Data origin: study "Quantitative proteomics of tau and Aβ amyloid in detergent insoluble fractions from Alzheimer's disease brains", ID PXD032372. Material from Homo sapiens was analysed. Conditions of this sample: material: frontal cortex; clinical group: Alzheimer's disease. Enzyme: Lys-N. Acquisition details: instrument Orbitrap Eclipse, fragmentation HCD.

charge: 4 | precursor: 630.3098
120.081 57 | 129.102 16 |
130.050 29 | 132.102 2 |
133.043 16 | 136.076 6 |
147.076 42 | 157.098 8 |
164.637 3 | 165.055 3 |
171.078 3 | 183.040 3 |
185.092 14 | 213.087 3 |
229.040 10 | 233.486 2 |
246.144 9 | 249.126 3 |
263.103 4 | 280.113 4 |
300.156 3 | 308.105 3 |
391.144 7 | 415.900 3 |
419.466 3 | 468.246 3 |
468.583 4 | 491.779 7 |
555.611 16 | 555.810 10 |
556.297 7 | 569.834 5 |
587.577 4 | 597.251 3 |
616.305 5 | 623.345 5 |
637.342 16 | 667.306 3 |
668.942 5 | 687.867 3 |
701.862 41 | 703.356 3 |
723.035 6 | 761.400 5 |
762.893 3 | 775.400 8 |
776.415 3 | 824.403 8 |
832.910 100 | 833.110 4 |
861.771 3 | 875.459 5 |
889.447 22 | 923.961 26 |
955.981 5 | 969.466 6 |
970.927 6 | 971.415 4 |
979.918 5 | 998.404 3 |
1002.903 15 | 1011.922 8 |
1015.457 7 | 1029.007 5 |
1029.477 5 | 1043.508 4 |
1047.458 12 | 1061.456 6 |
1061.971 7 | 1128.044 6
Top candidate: KRGGQALRDAGYEFDIC[Carbamidomethyl]FTSVQ
Probability: 0.90
Not ruled out: none found
Modifications: carbamidomethylation on C17 | Molecular formula: C109H168N32O35S | Mass error: +1.2 ppm | Matched intensity: 60% | Bond coverage: 10 of 21 | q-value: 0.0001 | Protein's organism: Homo sapiens | Precursor neutral mass: 2517.210 Da | Stretches of unproven order: K1-D9, A10-G11, F18-S20
Explained peaks: 147.08 is y(1), 246.14 is y(2), 491.78 is b(9)^2+, 555.81 is b(11)^2+, 637.34 is b(12)^2+, 701.86 is b(13)^2+, 468.25 is b(13)^3+, 775.40 is b(14)^2+, 832.91 is b(15)^2+, 555.61 is b(15)^3+, 889.45 is b(16)^2+, 969.47 is b(17)^2+, 130.05 is y(1)-NH3, 824.40 is b(15)-NH3^2+, 1128.04 is b(20)-H2O^2+, 263.10 is FD internal, 280.11 is C[Carbamidomethyl]F-CO internal, 308.11 is C[Carbamidomethyl]F internal, 120.08 is immonium F, 133.04 is immonium C(cam), 136.08 is immonium Y, 468.58 is b(13)^3+ isotope